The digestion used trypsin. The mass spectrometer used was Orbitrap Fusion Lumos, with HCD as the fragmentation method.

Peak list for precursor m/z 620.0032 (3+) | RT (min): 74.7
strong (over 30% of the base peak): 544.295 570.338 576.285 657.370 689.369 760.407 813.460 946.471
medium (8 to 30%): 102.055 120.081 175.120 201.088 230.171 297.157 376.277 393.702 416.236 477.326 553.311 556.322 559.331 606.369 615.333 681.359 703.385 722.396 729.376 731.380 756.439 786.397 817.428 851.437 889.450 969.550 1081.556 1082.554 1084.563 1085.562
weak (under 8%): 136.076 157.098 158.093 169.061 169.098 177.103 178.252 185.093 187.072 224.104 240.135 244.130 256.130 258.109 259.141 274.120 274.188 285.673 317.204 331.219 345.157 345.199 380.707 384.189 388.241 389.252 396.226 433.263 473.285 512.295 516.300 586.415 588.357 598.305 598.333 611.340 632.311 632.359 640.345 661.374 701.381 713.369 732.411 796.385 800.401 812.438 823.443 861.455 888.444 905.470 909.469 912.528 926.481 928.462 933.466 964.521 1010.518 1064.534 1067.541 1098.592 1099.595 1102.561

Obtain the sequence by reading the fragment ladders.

The precursor at m/z 620.0032 with charge 3+ has a neutral mass of 1856.988 Da.

Stepping through the y ions from the C-terminus, beginning from water plus a proton (19.018):
y1 175.120: +156.102 = R
y2 274.188: +99.068 = V
y4 473.285: +199.097 = a gap that fits A + Q (order open)
y5 570.338: +97.053 = P
y6 657.370: +87.032 = S
y7 756.439: +99.069 = V
y8 813.460: +57.021 = G
y9 912.528: +99.068 = V
y10 969.550: +57.022 = G
y11 1098.592: +129.042 = E
Final y -> MH+: 759.40 = a stretch of undetermined residues

Starting from a proton (1.007), the b series reads from the N-terminus:
b1 317.204: +316.197 = S with the terminal +229.16
b? 576.285: +259.081 = a gap that fits C(+57.02) + V, or M + Q (order open)
b? 689.369: +113.084 = L/I
b? 760.407: +71.038 = A
b? 889.450: +129.043 = E
b? 946.471: +57.021 = G
b? 1102.561: +156.090 = a gap that fits R, or G + V (order open)

Result: [TMT6plex]-S<259.081>LAEGVGVSP<199.097>VR, incomplete where a mass is shown. L stands for leucine or isoleucine, which have the same mass.

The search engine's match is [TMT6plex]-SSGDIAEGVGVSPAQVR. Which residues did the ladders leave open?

- SGD: calculated 259.080, observed 259.081
- AQ: calculated 199.096, observed 199.097
Calculated mass 1856.979 Da; observed 1856.988 Da.

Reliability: confident, 99%
Marked peaks:
102.055 → imm. E
157.098 → internal GV
158.093 → y_1-17
169.061 → internal EG-18
169.098 → internal PA
175.120 → y_1
185.093 → internal SP
187.072 → internal EG
201.088 → internal AE
230.171 → intact tag
244.130 → internal GVS
256.130 → internal SPA
258.109 → internal AEG
274.188 → y_2
285.673 → y_5^2
297.157 → internal PAQ
317.204 → b_1
384.189 → internal SPAQ
396.226 → internal PAQV
433.263 → a_3
473.285 → y_4
553.311 → y_5-17
570.338 → y_5
576.285 → b_4
640.345 → y_6-17
657.370 → y_6
661.374 → a_5
689.369 → b_5
732.411 → a_6
756.439 → y_7
760.407 → b_6
813.460 → y_8
861.455 → a_7
889.450 → b_7
912.528 → y_9
928.462 → b_8-18
946.471 → b_8
969.550 → y_10
1098.592 → y_11
1099.595 → y_11 13C
1102.561 → b_10